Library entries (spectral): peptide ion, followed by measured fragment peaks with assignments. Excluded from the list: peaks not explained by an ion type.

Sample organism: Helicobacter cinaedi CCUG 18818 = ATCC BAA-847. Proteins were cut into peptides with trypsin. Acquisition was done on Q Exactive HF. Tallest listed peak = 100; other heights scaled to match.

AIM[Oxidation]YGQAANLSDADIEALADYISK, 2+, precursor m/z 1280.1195
-----
157.134:28 (a2+)
185.128:22 (b2+)
234.145:57 (y2+)
347.227:26 (y3+)
368.127:100 (int(M[Oxidation]YG))
496.186:20 (int(M[Oxidation]YGQ))
510.292:51 (y4+)
625.320:49 (y5+)
663.284:15 (b6-NH3+)
696.356:65 (y6+)
751.343:20 (b7+)
809.440:36 (y7+)
880.479:38 (y8+)
936.418:14 (b9+)
1009.520:33 (y9+)
1049.507:17 (b10+)
1122.609:22 (y10+)
1237.626:20 (y11+)
1308.673:25 (y12+)
1423.700:20 (y13+)
1510.729:50 (y14+)
1623.816:22 (y15+)
1737.864:27 (y16+)
1808.891:16 (y17+)
-----
Certainty: near certain

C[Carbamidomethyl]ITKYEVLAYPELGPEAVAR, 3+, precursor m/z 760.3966
-----
136.076:67 (imm Y)
175.119:29 (y1+)
199.108:21 (int(PE-CO))
227.102:41 (int(PE))
246.127:13 (a2+)
340.187:10 (int(PEL))
397.210:10 (int(PELG))
416.261:12 (y4+)
519.782:18 (y10++)
642.357:34 (y6+)
699.378:74 (y7+)
795.373:8 (b6+)
812.464:46 (y8+)
894.445:18 (b7+)
941.503:21 (y9+)
1038.557:100 (y10+)
1078.555:19 (b9+)
1201.625:7 (y11+)
-----
Certainty: near certain

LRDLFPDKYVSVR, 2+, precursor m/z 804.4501
-----
120.081:18 (imm F)
136.076:17 (imm Y)
175.119:47 (y1+)
253.166:25 (b2-NH3+)
270.192:15 (b2+)
368.193:27 (b3-NH3+)
385.220:29 (b3+)
566.304:11 (b9-NH3++)
645.369:21 (b5+)
751.448:100 (y6+)
795.448:39 (parent-H2O++)
795.936:70 (parent-NH3++)
857.453:97 (b7+)
963.521:58 (y8+)
1110.587:21 (y9+)
1223.671:22 (y10+)
1321.681:12 (y11-NH3+)
1338.701:25 (y11+)
1433.776:12 (b12+)
-----
Certainty: near certain

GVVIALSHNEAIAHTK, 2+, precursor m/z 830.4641
-----
110.072:51 (imm H)
129.102:32 (a2+)
157.097:21 (b2+)
239.114:13 (int(HT))
248.160:28 (y2+)
256.166:100 (b3+)
284.197:11 (int(VIA))
367.207:15 (y3-H2O+)
369.249:21 (b4+)
385.217:31 (y3+)
412.292:19 (a5+)
438.248:11 (y4-H2O+)
440.288:40 (b5+)
456.258:29 (y4+)
554.279:12 (y10++)
569.340:13 (y5+)
640.382:22 (y6+)
646.342:17 (y12++)
702.883:15 (y13++)
769.418:13 (y7+)
821.456:13 (parent-H2O++)
883.465:33 (y8+)
1020.534:51 (b10+)
1089.541:17 (y10-H2O+)
1091.582:25 (b11+)
1107.556:72 (y10+)
1202.623:16 (y11-H2O+)
1204.659:17 (b12+)
1220.634:41 (y11+)
1275.704:35 (b13+)
1291.676:46 (y12+)
1404.743:18 (y13+)
-----
Certainty: near certain